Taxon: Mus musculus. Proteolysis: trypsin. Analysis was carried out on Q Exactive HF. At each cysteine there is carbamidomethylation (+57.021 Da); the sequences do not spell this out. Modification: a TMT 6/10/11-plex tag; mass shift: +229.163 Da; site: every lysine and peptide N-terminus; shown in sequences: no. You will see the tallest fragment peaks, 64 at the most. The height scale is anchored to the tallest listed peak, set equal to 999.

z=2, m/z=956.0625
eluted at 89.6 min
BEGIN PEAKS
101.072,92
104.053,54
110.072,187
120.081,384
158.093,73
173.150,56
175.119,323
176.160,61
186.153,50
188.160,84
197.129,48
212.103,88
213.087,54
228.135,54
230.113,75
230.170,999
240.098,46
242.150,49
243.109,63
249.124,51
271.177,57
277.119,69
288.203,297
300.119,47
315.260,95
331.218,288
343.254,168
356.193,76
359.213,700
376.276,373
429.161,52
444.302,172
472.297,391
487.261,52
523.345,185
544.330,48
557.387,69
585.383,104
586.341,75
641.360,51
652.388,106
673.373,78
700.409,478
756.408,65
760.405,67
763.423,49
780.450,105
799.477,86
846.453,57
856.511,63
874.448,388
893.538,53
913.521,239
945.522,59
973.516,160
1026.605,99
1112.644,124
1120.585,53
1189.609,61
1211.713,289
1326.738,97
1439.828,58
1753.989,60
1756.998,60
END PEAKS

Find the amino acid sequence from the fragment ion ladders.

A precursor at m/z 956.0625 with charge 2+ means a neutral mass of 1910.110 Da.

y ladder, starting at 19.018 for water plus a proton, read from the C-terminus:
y1 175.119: +156.101 = R
y2 288.203: +113.084 = L/I
y(n) 1112.644: +824.441 = a stretch that the mass alone does not identify
y(n) 1211.713: +99.069 = V
y(n) 1326.738: +115.025 = D
y(n) 1439.828: +113.090 = L/I
What remains between the final y ion and the whole peptide (MH+)? 471.29 = a gap consistent with E + L/I, after taking off the terminal +229.16

Series: b; read from: N-terminus; start: a proton (1.007):
b1 359.213: +358.206 = E with the terminal +229.16
b2 472.297: +113.084 = L/I
b3 585.383: +113.086 = L/I
b4 700.409: +115.026 = D
b5 799.477: +99.068 = V
b(n) 913.521: +114.044 = maybe N, or G + G
b(n) 1026.605: +113.084 = L/I

The complement of y 288.203 lies 597.32 from b 1026.605: a stretch that the mass alone does not identify

That gives ELLDV[114.044]L[597.32]LR; these steps do not settle the rest. I and L are not distinguished.

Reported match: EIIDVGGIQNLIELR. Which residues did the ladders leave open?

GG weighs 114.043, for the gap of 114.044.
QNLIE weighs 597.312, for the gap of 597.32.
The peptide's calculated mass is 1910.104 Da.

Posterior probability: 99%
Assignments: intact tag = 230.170; b1 = 359.213; b4 = 700.409; b2 = 472.297; y1 = 175.119; y2 = 288.203; y11 = 1211.713; a1 = 331.218; b7 = 913.521; a2 = 444.302; y10 = 1112.644; b3 = 585.383; b8 = 1026.605; y12 = 1326.738; immonium Q = 101.072; b5 = 799.477; internal IQN = 356.193; y1-NH3 = 158.093; a3 = 557.387; internal QN = 243.109; y13 = 1439.828; y2-NH3 = 271.177; internal NL = 228.135; internal IQ = 242.150
Probable co-eluting peptide: IEGGSSNVFSMFEQTQIQEFK, charge 3, m/z 955.49; its peaks: y1 = 376.276; y2 = 523.345; b4 = 586.341; y3 = 652.388; b5 = 673.373; b6 = 760.405; y4 = 780.450; b7 = 874.448; b8 = 973.516; b9 = 1120.585